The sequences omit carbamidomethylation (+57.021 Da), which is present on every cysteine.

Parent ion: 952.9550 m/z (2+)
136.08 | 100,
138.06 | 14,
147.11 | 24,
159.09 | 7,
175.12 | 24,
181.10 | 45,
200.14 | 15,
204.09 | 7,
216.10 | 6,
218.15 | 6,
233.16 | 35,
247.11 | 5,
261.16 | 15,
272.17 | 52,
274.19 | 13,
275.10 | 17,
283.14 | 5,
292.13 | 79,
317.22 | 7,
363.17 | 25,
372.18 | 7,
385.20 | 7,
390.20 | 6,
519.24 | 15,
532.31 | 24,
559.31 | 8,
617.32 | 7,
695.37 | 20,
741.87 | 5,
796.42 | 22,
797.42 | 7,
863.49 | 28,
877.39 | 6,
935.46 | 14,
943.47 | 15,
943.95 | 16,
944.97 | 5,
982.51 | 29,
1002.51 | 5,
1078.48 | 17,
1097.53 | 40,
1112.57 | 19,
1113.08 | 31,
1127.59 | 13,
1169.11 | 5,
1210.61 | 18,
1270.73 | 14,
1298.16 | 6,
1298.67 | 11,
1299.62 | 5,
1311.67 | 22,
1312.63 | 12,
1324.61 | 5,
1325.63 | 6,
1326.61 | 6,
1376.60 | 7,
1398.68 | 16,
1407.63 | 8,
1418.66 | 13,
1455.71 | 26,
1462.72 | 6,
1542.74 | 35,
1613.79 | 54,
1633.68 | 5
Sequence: YQASGSTIDWTYSQGIK
Posterior probability: 99%
Alternative assignments: nothing close
Mods: none | Elemental formula: C85H125N21O29 | Calculated monoisotopic mass: 1903.8952 Da | Mass error: +0.1 ppm | Explained intensity: 51% | Bonds covered: 13 of 16 | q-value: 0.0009 | Cleavage: one end was not made by the enzyme | Order not shown by the fragments: Y1-Q2, S13-Q14, G15-I16
Annotation: 147.11 y1 +K; 317.22 y3 +GI; 532.31 y5 +SQ; 695.37 y6 +Y; 796.42 y7 +T; 982.51 y8 +W; 1097.53 y9 +D; 1210.61 y10 +I; 1311.67 y11 +T; 1398.68 y12 +S; 1455.71 y13 +G; 1542.74 y14 +S; 1613.79 y15 +A; 292.13 b2 +YQ; 363.17 b3 +A; 275.10 b2-NH3; 943.95 precursor-H2O 2+; 216.10 internal SQ; 136.08 Imm-Y; 159.09 Imm-W

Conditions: enzyme=trypsin.